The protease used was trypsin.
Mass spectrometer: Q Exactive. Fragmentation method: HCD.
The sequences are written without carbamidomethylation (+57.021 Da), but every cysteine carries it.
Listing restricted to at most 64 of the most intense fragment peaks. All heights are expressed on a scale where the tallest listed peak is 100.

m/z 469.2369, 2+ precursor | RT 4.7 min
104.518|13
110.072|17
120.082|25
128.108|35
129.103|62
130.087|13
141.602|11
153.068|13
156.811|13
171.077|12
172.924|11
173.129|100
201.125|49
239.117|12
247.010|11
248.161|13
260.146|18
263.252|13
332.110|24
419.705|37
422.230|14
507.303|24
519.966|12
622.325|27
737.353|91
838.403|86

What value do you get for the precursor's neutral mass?
It is 936.459 Da, since (m/z − 1.00728) × 2 gives that value.

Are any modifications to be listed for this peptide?
No reportable modification.

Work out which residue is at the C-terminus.
Lysine (K)

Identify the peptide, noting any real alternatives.
VTDDMKTK
P(correct): 99%

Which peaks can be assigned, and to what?
129.103 = y1-H2O, 130.087 = y1-NH3, 173.129 = a2, 201.125 = b2, 248.161 = y2, 260.146 = int(MK), 332.110 = int(TDD), 419.705 = y7++, 507.303 = y4, 622.325 = y5, 737.353 = y6, 838.403 = y7

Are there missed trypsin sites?
1, located after K6.

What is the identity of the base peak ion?
The ion a2 accounts for m/z 173.129: the first 2 residues (VT), charge 1+, minus CO.

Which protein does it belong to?
C-CAP/cofactor C-like domain-containing protein (AXG93_613s1030, A0A176VNS2), residues 323 to 330.